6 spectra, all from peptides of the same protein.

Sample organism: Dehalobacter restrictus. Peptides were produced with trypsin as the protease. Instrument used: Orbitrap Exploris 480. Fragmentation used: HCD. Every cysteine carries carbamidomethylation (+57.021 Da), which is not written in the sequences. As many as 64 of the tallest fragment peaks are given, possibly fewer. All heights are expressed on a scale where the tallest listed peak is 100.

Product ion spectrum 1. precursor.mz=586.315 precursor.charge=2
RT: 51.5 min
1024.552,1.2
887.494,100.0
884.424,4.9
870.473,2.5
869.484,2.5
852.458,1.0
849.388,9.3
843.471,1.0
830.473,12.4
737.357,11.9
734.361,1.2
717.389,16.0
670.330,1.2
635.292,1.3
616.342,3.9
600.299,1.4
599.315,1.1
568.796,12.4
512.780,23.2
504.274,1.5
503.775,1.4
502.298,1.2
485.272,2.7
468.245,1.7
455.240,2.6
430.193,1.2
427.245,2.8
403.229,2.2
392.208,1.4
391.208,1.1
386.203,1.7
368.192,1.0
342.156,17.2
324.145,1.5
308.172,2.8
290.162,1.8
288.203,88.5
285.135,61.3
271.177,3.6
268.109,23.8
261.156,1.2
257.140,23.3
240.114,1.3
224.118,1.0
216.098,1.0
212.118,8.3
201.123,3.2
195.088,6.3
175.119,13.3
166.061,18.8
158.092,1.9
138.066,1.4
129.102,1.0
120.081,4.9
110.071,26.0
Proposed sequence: FHGLTNVDIR
Confidence: 99%
Fragment matches:
110.071,H immonium
120.081,F immonium
158.092,y1-NH3
175.119,y1
195.088,internal HG
216.098,internal TN
257.140,a2
271.177,y2-NH3
285.135,b2
288.203,y2
308.172,internal HGL
324.145,b3-H2O
342.156,b3
386.203,y3-NH3
403.229,y3
427.245,a4
430.193,internal TNVD
455.240,b4
485.272,y4-NH3
502.298,y4
503.775,y9-H2O 2+
504.274,y9-H2O 2+ isotope
512.780,y9 2+
599.315,y5-NH3
616.342,y5
670.330,b6
717.389,y6
830.473,y7
869.484,y8-H2O
870.473,y8-NH3
884.424,b8
887.494,y8
1024.552,y9

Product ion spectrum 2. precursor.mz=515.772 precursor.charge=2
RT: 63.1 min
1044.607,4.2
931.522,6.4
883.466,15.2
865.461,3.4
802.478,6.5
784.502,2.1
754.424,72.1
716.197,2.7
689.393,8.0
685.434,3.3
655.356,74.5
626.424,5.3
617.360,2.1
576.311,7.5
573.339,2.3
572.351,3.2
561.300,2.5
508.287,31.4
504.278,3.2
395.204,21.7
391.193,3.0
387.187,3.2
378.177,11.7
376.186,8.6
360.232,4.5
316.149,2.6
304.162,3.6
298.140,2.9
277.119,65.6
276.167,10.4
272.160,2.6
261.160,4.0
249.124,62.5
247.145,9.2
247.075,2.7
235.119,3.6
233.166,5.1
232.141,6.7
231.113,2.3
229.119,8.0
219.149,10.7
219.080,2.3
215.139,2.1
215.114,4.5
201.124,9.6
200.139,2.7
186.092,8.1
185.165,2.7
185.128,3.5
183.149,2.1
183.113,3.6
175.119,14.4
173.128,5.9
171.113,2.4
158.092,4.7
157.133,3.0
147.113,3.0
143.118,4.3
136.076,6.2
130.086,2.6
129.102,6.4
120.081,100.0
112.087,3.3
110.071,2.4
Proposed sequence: FEVFIYGR
Confidence: 99%
Fragment matches:
112.087,R-NH3 immonium
120.081,F immonium
136.076,Y immonium
158.092,y1-NH3
175.119,y1
215.114,y2-NH3
219.149,internal VF-CO
232.141,y2
233.166,internal FI-CO
247.145,internal VF
249.124,a2
261.160,internal FI
277.119,b2
376.186,b3
378.177,y3-NH3
395.204,y3
508.287,y4
655.356,y5
754.424,y6
865.461,y7-H2O
883.466,y7
Probable second peptide in the scan: IDTVALELLSEGRK, charge 3, m/z 515.30; its peaks: y1 147.113, b2 229.119, y5 576.311, y6 689.393, y7 802.478, y8 931.522, y9 1044.607

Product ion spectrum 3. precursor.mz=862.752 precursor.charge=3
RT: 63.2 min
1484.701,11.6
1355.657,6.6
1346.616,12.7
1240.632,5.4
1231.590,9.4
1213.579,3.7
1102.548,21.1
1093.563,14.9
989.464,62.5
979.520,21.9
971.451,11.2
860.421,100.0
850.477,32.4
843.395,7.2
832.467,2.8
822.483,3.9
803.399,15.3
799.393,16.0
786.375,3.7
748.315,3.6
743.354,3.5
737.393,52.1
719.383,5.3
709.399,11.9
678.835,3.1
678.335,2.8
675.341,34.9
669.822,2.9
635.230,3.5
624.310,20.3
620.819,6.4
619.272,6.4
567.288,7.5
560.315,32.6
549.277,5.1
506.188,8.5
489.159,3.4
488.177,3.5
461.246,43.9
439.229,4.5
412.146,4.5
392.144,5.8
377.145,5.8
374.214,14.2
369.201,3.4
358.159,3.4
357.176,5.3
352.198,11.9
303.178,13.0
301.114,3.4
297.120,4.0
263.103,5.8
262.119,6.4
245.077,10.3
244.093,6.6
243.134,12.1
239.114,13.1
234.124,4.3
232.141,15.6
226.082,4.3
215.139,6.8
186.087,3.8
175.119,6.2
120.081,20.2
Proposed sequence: THLSQGIIENFDELEGQDVSAAGR
Confidence: 99%
Fragment matches:
120.081,F immonium
175.119,y1
186.087,internal QG
215.139,internal IE-CO
226.082,internal EN-H2O
232.141,y2
234.124,internal NF-CO
239.114,b2
243.134,internal IE
244.093,internal EN
245.077,internal DE
262.119,internal NF
263.103,internal FD
301.114,internal GQD
303.178,y3
352.198,b3
357.176,internal IEN
358.159,internal DEL
369.201,b7 2+
374.214,y4
377.145,internal NFD
392.144,internal FDE
439.229,b4
461.246,y5
506.188,internal ENFD
549.277,b5-H2O
560.315,y6
567.288,b5
620.819,b11 2+
624.310,b6
669.822,b12-NH3 2+
675.341,y7
678.335,b12 2+
678.835,b12 2+ isotope
709.399,a7
719.383,b7-H2O
737.393,b7
786.375,y8-NH3
799.393,b14 2+
803.399,y8
822.483,a8
832.467,b8-H2O
843.395,y9-NH3
850.477,b8
860.421,y9
971.451,y10-H2O
979.520,b9
989.464,y10
1093.563,b10
1102.548,y11
1213.579,y12-H2O
1231.590,y12
1240.632,b11
1346.616,y13
1355.657,b12
1484.701,b13

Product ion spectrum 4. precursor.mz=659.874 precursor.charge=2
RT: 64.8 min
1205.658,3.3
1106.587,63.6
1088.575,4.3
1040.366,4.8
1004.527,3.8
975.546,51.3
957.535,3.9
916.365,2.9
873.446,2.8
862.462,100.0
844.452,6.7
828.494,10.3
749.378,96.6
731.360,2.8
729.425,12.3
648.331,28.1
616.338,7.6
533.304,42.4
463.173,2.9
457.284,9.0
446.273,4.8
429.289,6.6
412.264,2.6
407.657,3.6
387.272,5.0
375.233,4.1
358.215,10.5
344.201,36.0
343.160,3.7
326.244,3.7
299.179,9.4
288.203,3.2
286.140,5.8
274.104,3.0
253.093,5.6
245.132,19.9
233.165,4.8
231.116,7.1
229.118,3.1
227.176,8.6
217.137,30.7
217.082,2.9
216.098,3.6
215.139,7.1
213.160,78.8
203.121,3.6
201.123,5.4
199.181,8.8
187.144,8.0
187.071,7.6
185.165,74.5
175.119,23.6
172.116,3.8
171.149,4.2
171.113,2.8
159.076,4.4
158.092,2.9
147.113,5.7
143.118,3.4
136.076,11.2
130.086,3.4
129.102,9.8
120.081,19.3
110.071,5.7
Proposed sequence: LVMLLTDSASIR
Confidence: 99%
Fragment matches:
158.092,y1-NH3
159.076,internal SA
175.119,y1
185.165,a2
187.144,internal LT-CO
199.181,internal LL-CO
201.123,internal SI
203.121,internal VM-CO
213.160,b2
215.139,internal LT
217.082,internal TD
217.137,internal ML-CO
227.176,internal LL
231.116,internal VM
245.132,internal ML
274.104,internal DSA
288.203,y2
344.201,b3
358.215,internal MLL
375.233,y3
429.289,a4
446.273,y4
457.284,b4
533.304,y5
648.331,y6
749.378,y7
844.452,y8-H2O
862.462,y8
957.535,y9-H2O
975.546,y9
1088.575,y10-H2O
1106.587,y10
1205.658,y11

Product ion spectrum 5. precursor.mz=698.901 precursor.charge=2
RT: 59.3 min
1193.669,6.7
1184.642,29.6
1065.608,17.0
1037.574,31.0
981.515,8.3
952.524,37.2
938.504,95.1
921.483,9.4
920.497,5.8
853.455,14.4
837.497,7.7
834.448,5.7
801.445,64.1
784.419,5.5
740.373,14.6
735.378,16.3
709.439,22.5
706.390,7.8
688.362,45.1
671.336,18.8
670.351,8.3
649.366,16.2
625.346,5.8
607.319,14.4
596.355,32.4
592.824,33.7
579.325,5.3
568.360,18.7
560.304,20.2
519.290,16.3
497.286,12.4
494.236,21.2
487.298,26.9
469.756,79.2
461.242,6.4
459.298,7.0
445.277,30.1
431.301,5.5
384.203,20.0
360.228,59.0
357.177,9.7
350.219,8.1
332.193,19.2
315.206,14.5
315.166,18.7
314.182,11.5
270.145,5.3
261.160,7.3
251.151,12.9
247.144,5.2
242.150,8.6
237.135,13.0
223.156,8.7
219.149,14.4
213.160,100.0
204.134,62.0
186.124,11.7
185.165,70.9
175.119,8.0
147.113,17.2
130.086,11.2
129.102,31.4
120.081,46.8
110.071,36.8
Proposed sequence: VLFVHIQDLQGK
Confidence: 99%
Fragment matches:
110.071,H immonium
120.081,F immonium
129.102,y1-H2O
130.086,y1-NH3
147.113,y1
185.165,a2
186.124,y2-H2O
204.134,y2
213.160,b2
219.149,internal FV-CO
223.156,internal HI-CO
237.135,internal VH
242.150,internal IQ
247.144,internal FV
251.151,internal HI
261.160,internal LF
314.182,y3-H2O
315.166,y3-NH3
332.193,y3
350.219,internal VHI
357.177,internal IQD
360.228,b3
384.203,internal FVH
431.301,a4
445.277,y4
459.298,b4
461.242,y8-NH3 2+
469.756,y8 2+
494.236,internal HIQD
497.286,internal LFVH
519.290,y9 2+
560.304,y5
568.360,a5
592.824,y10 2+
596.355,b5
649.366,y11 2+
670.351,y6-H2O
671.336,y6-NH3
688.362,y6
709.439,b6
784.419,y7-NH3
801.445,y7
837.497,b7
920.497,y8-H2O
921.483,y8-NH3
938.504,y8
952.524,b8
1037.574,y9
1065.608,b9
1184.642,y10
1193.669,b10

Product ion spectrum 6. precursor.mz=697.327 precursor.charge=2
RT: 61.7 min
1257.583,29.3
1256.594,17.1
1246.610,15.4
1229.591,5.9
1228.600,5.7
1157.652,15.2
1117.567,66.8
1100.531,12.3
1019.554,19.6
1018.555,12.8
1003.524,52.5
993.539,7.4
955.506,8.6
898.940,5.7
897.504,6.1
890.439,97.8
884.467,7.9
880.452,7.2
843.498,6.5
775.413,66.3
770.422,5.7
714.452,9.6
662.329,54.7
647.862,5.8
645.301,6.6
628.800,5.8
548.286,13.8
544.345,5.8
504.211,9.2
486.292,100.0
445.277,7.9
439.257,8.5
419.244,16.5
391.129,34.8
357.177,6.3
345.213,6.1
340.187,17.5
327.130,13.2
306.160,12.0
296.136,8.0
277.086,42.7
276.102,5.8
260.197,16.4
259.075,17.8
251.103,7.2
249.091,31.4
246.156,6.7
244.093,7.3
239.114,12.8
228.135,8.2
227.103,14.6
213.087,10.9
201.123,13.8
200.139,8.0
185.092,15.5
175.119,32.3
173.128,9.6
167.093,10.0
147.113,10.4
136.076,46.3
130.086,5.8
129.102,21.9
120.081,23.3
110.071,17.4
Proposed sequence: M(+15.99)ENLDINELMR
Confidence: 99%
Fragment matches:
175.119,y1
200.139,internal NL-CO
213.087,b2-CH4SO
228.135,internal NL
244.093,internal EN
249.091,a2
259.075,b2-H2O
277.086,b2
306.160,y2
327.130,b3-CH4SO
357.177,internal ENL
391.129,b3
419.244,y3
504.211,b4
548.286,y4
645.301,y5-NH3
662.329,y5
775.413,y6
890.439,y7
1003.524,y8
1100.531,y9-NH3
1117.567,y9
1228.600,y10-H2O
1229.591,y10-NH3
1246.610,y10
Probable second peptide in the scan: KPLIGSATEANYEAVVNLAK, charge 3, m/z 696.72; its peaks: y1 147.113, y4 445.277, y5 544.345, y7 714.452, y8 843.498, b9 897.504

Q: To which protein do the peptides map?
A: Lysine--tRNA ligase (lysS, A0A857DGK2).

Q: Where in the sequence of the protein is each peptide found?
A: MENLDINELMR (1-11), THLSQGIIENFDELEGQDVSAAGR (35-58), VLFVHIQDLQGK (68-79), FHGLTNVDIR (141-150), FEVFIYGR (397-404), LVMLLTDSASIR (465-476).

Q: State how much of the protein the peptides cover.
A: covered=77; length=489 residues; coverage=16%